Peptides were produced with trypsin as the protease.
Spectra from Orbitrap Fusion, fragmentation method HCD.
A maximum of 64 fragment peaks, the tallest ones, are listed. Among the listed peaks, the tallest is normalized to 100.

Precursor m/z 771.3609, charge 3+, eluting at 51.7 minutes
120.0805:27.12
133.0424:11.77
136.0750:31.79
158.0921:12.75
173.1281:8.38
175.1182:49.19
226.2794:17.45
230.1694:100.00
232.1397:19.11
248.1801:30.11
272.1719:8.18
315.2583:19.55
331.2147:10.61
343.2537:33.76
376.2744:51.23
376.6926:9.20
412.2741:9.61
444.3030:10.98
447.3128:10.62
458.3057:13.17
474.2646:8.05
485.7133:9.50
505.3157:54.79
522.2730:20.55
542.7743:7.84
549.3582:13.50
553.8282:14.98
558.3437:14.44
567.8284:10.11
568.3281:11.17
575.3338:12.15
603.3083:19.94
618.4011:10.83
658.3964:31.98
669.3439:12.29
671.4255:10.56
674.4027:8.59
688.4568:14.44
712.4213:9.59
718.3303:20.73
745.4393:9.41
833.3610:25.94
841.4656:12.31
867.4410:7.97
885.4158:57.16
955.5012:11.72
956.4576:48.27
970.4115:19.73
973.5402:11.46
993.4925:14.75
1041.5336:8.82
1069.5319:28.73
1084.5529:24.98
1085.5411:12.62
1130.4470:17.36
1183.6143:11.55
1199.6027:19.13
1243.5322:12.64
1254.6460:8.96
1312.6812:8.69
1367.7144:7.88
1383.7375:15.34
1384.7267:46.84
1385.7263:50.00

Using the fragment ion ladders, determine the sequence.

From precursor m/z 771.3609 and charge 3+, the neutral mass comes to 2311.061 Da.

The y ions, taken from the C-terminus, build up from water plus a proton (19.018):
y1 175.1182: +156.1004 = R
y2 232.1397: +57.0215 = G
y4 474.2646: +242.1249 = a gap that fits E + L/I (order open)
y5 603.3083: +129.0437 = E
y6 718.3303: +115.0220 = D
y7 833.3610: +115.0307 = D
y8 970.4115: +137.0505 = H
y9 1130.4470: +160.0355 = C(+57.02)
y10 1243.5322: +113.0852 = L/I
Last y ion to whole peptide (MH+): 1068.54 = an open gap

b ladder, starting at 1.007 for a proton, read from the N-terminus:
b2 522.2730: +521.2657 = a gap that fits E + Y, after taking off the terminal +229.16 (order open)
b3 669.3439: +147.0709 = F
b5 885.4158: +216.0719 = a gap that fits D + T, or E + S (order open)
b6 956.4576: +71.0418 = A
b7 1069.5319: +113.0743 = L/I

What the steps support is [gap 521.2657]F[gap 216.0719]ALLC(+57.02)HDDE[gap 242.1249]GR; they leave the rest open. L stands for leucine or isoleucine, which have the same mass.

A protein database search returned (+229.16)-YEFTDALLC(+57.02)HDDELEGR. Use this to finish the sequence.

521.2657 Da is (+229.16)-YE, whose residues add up to 521.269.
216.0719 Da is TD, whose residues add up to 216.075.
242.1249 Da is LE, whose residues add up to 242.127.
The peptide's calculated mass is 2311.063 Da.

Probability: 99%
Fragment matches:
ion	m/z
y1	175.1182
y2	232.1397
y4	474.2646
y5	603.3083
y6	718.3303
y7	833.3610
y8	970.4115
y8++	485.7133
y9	1130.4470
y10	1243.5322
b2	522.2730
b3	669.3439
b5	885.4158
b6	956.4576
b7	1069.5319
y1-NH3	158.0921
imm F	120.0805
imm C(cam)	133.0424
imm Y	136.0750
intact tag	230.1694